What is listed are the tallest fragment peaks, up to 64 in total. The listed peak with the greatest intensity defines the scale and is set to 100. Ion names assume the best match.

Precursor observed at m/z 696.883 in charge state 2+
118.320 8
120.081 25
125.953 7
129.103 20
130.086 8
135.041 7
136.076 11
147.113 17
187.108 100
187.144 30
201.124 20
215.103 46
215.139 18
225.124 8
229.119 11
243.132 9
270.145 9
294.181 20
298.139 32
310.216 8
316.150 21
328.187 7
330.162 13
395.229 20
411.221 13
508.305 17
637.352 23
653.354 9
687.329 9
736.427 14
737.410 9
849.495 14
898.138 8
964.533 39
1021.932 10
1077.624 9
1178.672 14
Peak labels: y1 147.11; y2 294.18; y3 395.23; y4 508.31; y5 637.35; y6 736.43; y7 849.50; y8 964.53; y9 1077.62; y10 1178.67; b2 215.10; b3 316.15; y1-H2O 129.10; y1-NH3 130.09; b3-H2O 298.14; b4-H2O 411.22; a2 187.11; internal TL-CO 187.14; internal VT 201.12; internal TL 215.14; internal EL-H2O 225.12; internal LD 229.12; internal EL 243.13; internal DLV 328.19; imm. F 120.08
Possible identities:
#1 DVTLDLVELTFK	99%
Monoisotopic mass: 1391.7548 Da
Intensity explained: 84%
Bond coverage: 10 of 11
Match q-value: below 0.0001
Taxon: Homo sapiens
Stretches of unproven order: D1-V2

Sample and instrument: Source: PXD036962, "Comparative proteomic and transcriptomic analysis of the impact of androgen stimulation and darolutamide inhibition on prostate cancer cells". Species of origin: Homo sapiens. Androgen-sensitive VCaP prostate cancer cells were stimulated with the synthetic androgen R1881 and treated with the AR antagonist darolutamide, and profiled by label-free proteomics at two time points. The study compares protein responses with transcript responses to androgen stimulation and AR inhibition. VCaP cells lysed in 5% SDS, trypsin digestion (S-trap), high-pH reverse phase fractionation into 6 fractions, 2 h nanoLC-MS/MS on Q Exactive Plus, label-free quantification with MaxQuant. Experimental condition: strain: VCaP; material: prostate cancer cell line. Digested with trypsin. Instrument used: Q Exactive Plus. Fragmentation used: HCD.